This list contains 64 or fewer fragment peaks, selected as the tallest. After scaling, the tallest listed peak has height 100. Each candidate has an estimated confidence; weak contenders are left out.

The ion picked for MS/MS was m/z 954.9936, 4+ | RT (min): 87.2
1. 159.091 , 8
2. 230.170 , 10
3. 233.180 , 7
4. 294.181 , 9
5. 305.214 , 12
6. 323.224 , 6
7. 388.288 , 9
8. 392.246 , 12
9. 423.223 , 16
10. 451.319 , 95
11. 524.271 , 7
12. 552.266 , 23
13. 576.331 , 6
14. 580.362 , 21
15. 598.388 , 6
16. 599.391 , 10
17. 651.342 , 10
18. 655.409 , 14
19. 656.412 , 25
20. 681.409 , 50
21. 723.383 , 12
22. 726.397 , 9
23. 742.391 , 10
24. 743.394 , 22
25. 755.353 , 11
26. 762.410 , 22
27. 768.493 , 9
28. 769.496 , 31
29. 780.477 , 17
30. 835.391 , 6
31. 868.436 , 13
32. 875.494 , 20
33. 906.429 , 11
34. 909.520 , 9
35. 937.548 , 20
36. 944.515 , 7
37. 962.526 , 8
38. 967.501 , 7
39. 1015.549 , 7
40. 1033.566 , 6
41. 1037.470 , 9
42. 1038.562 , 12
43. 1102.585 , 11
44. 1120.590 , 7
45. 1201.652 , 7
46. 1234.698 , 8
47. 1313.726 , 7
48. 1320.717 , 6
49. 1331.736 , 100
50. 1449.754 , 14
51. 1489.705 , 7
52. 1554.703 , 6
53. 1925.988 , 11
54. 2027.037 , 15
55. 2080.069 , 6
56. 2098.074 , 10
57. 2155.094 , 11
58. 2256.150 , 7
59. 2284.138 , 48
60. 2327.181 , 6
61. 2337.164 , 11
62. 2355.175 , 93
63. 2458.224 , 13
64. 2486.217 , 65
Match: [TMTpro]-SPSWISASVTEPLEHTAGEAMPPVEEVTEK[TMTpro] (prob. 0.99)
Mods: a TMTpro tag on the N-terminus and a TMTpro tag on K30
Formula: C156[13C]14H268N36[15N]4O56S
Theoretical neutral mass: 3815.9425 Da
Error: +0.7 ppm
Matched intensity: 74%
Cleavages seen: 22 of 29
Protein: A-kinase anchor protein 12 (Akap12, Q5QD51)
Protein's organism: Rattus norvegicus
Neutral mass: 3815.945 Da
Residues the ladder does not order: P2-S3, V9-T10, P12-H15, P22-V24
Assigned peaks: 159.091 immonium W, 294.181 internal PPV, 305.214 cleaved tag, 392.246 b1, 423.223 internal PPVE, 451.319 y1, 552.266 internal PPVEE, 576.331 b3, 580.362 y2, 681.409 y3, 723.383 y10-17^2, 762.410 b4, 780.477 y4, 875.494 b5, 909.520 y5, 944.515 b6-18, 962.526 b6, 1015.549 b7-18, 1033.566 b7, 1038.562 y6, 1102.585 b8-18, 1120.590 b8, 1201.652 b9-18, 1313.726 y9-18, 1320.717 b10, 1331.736 y9, 1449.754 b11, 1925.988 b15, 2027.037 b16, 2080.069 b17-18, 2098.074 b17, 2155.094 b18, 2256.150 a19, 2284.138 b19, 2327.181 a20, 2337.164 b20-18, 2355.175 b20, 2458.224 a21, 2486.217 b21

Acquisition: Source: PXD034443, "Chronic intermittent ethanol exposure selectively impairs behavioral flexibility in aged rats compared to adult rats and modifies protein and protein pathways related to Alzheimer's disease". The sample analysed here came from Rattus norvegicus. The sample: material: hippocampus; time: aged (70 weeks old at start); tmt mix: ethanol gavage and water gavage rats; fraction: 19. The peptides come from proteins digested with trypsin. Instrument for these spectra: Q Exactive HF.